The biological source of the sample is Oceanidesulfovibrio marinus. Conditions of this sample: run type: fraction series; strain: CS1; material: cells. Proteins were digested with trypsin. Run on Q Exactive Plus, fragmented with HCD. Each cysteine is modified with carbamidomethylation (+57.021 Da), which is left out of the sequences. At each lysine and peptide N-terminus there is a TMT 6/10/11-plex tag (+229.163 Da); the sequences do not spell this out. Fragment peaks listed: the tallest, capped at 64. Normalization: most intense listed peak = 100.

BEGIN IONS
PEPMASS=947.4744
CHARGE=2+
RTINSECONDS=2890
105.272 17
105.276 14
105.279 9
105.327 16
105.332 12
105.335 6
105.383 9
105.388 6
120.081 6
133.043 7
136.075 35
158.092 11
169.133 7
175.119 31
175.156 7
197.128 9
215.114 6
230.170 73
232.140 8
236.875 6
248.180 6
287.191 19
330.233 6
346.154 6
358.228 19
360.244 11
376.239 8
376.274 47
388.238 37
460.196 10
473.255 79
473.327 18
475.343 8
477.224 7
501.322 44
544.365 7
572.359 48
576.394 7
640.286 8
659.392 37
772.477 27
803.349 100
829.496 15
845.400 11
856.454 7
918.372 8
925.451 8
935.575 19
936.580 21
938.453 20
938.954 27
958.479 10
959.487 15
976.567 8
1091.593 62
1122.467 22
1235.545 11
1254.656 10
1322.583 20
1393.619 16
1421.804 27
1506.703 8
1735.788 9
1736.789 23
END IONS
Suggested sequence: GTLASLGFDYYNMGR (confident)
PTMs: only the fixed ones; Chemical formula: C82[13C]4H129N20[15N]O25S; Calculated monoisotopic mass: 1892.9294 Da; Mass error: +2.6 ppm; Explained intensity: 61%; Backbone bonds with an ion: 13 of 14; Order not shown by the fragments: N12-M13
Fragment ions: imm(F) 120.081, imm(Y) 136.075, y1-NH3 158.092, y1 175.119, y2-NH3 215.114, cleaved tag 230.170, y2 232.140, b1 287.191, y3-NH3 346.154, a2 360.244, b2 388.238, y4-NH3 460.196, a3 473.327, y4 477.224, b3 501.322, a4 544.365, b4 572.359, y5 640.286, b5 659.392, b6 772.477, y6 803.349, b7 829.496, y7 918.372, precursor-NH3 2+ 938.954, b8 976.567, b9 1091.593, y9 1122.467, y10 1235.545, b10 1254.656, y11 1322.583, y12 1393.619, y13 1506.703